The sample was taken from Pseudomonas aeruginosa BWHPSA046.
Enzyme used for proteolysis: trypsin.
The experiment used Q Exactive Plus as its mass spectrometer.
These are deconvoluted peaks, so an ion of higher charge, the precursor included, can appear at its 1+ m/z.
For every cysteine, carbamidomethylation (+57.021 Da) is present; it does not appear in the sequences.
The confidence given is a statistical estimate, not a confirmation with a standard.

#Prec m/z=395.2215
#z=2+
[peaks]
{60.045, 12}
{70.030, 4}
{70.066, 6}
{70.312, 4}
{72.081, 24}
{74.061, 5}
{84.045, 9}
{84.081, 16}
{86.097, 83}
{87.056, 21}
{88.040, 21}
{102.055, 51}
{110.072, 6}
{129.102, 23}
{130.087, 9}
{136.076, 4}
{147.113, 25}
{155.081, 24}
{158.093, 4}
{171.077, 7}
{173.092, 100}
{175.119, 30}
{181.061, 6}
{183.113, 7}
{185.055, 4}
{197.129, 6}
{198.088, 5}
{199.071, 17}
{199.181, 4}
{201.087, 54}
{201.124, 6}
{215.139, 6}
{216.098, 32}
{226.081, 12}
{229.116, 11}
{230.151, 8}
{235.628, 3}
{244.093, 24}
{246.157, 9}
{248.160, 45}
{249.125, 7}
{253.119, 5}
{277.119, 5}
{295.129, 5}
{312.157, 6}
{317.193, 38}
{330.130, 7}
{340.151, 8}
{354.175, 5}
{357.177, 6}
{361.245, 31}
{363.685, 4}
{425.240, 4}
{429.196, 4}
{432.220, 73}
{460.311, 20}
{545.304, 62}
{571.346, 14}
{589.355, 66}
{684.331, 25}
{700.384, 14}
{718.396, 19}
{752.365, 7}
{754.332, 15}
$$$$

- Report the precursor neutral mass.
  First m/z − 1.00728, then × 2: 788.428 Da.

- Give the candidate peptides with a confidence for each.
  AEEVLTK, 0.99

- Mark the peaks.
  147.113 → y(1)
248.160 → y(2)
361.245 → y(3)
460.311 → y(4)
589.355 → y(5)
718.396 → y(6)
201.087 → b(2)
330.130 → b(3)
429.196 → b(4)
129.102 → y(1)-H2O
130.087 → y(1)-NH3
230.151 → y(2)-H2O
571.346 → y(5)-H2O
700.384 → y(6)-H2O
173.092 → a(2)
197.129 → int. LT-H2O
201.124 → int. EV-CO
215.139 → int. LT
229.116 → int. EV
72.081 → Imm-V
74.061 → Imm-T
84.045 → Imm-E-H2O
84.081 → Imm-K-NH3
86.097 → Imm-L/I
102.055 → Imm-E

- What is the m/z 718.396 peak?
  The identity of the m/z 718.396 peak is y(6): the last 6 residues (EEVLTK), charge 1+.

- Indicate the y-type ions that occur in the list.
  y1, y2, y3, y4, y5 and y6.

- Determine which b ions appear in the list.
  b2, b3 and b4.

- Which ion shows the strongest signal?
  At m/z 173.092 the ion is a(2), which denotes the first 2 residues (AE), charge 1+, minus CO.